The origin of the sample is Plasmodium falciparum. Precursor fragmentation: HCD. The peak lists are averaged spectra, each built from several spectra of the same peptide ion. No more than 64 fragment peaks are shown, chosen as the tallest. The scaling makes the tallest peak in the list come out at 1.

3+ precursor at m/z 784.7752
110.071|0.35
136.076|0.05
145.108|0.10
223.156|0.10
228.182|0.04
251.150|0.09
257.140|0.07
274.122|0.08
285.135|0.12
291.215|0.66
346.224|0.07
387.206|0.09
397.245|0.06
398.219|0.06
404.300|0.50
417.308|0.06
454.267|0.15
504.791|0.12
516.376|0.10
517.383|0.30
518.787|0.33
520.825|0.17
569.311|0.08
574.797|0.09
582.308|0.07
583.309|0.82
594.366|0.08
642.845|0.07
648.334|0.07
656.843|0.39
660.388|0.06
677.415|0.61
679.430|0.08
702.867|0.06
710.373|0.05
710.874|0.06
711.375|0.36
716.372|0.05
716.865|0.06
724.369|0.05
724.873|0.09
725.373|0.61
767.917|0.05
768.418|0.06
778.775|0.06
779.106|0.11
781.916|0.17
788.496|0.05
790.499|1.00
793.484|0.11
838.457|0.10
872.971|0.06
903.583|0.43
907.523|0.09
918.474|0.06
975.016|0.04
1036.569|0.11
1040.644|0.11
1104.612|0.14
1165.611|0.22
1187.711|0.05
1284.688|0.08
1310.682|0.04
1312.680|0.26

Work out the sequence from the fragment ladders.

Charge 3+ and m/z 784.7752 put the neutral mass of the precursor at 2351.304 Da.

y ions, from the C-terminus, starting at water plus a proton (19.018):
y1 291.215: +272.197 = K(+144.10)
y2 404.300: +113.085 = L/I
y3 517.383: +113.083 = L/I
y ion 677.415: +160.032 = a gap consistent with C + G
y ion 790.499: +113.084 = L/I
y ion 903.583: +113.084 = L/I
y ion 1040.644: +137.061 = H
y ion 1187.711: +147.067 = F
From the last y ion to the whole peptide (MH+): 1164.60 = a stretch of undetermined residues

b series, N-terminal end first, starting from the mass of a proton (1.007):
b1 417.308: +416.301 = K(+144.10) with the terminal +144.10
b2 516.376: +99.068 = V
b4 793.484: +277.108 = a gap consistent with N + Y
b5 907.523: +114.039 = N
b6 1036.569: +129.046 = E
b7 1165.611: +129.042 = E
b8 1312.680: +147.069 = F

That gives [iTRAQ4plex]-K[iTRAQ4plex]V[gap 277.108]NEEFHLL[gap 160.032]LLK[iTRAQ4plex]; these steps do not settle the rest. Each L may be isoleucine.

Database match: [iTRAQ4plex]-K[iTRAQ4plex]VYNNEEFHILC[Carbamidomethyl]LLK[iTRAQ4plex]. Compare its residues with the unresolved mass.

The gap of 277.108 is YN, calculated 277.106.
The gap of 160.032 is C[Carbamidomethyl], calculated 160.031.
Calculated mass 2351.304 Da; observed 2351.304 Da.

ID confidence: 99%
Fragment assignments: 110.071 = immonium H, 136.076 = immonium Y, 145.108 = intact tag, 223.156 = internal HI-CO, 251.150 = internal HI, 257.140 = internal FH-CO, 274.122 = internal LC[Carbamidomethyl], 285.135 = internal FH, 291.215 = y1, 387.206 = internal ILC[Carbamidomethyl], 397.245 = b4²⁺, 398.219 = internal FHI, 404.300 = y2, 417.308 = b1, 454.267 = b5²⁺, 516.376 = b2, 517.383 = y3, 518.787 = b6²⁺, 520.825 = y7²⁺, 574.797 = b7-NH3²⁺, 583.309 = b7²⁺, 648.334 = b8-NH3²⁺, 656.843 = b8²⁺, 660.388 = y4-NH3, 677.415 = y4, 716.372 = b9-H2O²⁺, 716.865 = b9-NH3²⁺, 725.373 = b9²⁺, 778.775 = parent-H2O³⁺, 779.106 = parent-NH3³⁺, 781.916 = b10²⁺, 790.499 = y5, 793.484 = b4, 838.457 = b11²⁺, 903.583 = y6, 907.523 = b5, 918.474 = b12²⁺, 975.016 = b13²⁺, 1036.569 = b6, 1040.644 = y7, 1165.611 = b7, 1187.711 = y8, 1284.688 = a8, 1312.680 = b8